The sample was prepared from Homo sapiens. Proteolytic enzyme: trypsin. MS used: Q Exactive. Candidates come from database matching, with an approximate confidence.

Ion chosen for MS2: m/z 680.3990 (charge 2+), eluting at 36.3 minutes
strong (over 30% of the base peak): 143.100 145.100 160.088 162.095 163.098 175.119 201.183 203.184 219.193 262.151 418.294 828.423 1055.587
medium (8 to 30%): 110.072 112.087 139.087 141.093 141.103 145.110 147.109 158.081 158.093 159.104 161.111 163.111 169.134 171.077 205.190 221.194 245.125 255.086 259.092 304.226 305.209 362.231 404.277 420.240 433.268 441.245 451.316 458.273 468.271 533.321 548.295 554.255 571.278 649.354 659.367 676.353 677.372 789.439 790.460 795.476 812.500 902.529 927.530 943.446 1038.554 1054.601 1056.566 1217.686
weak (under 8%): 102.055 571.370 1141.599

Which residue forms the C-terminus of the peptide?
R (arginine).

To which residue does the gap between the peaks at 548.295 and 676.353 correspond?
A residue mass of 128.059, that of glutamine (Q), matches the observed gap of 128.058.

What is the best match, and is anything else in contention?
[iTRAQ8plex]-QDQLLPVSR
Certainty: 0.99

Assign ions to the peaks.
| m/z | ion |
|---|---|
| 112.087 | Imm-R-NH3 |
| 158.093 | y1-NH3 |
| 175.119 | y1 |
| 245.125 | y2-NH3 |
| 262.151 | y2 |
| 433.268 | b1 |
| 441.245 | y4-NH3 |
| 458.273 | y4 |
| 548.295 | b2 |
| 676.353 | b3 |
| 789.439 | b4 |
| 795.476 | y7-NH3 |
| 812.500 | y7 |
| 902.529 | b5 |
| 927.530 | y8 |

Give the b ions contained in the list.
b1, b2, b3, b4 and b5.

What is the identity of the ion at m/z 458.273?
The peak at m/z 458.273 belongs to y4, i.e. the last 4 residues (PVSR), charge 1+.

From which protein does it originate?
Tryptase beta-2 (TPSB2, P20231), residues 98 to 106 (other genes whose proteins hold it: 2).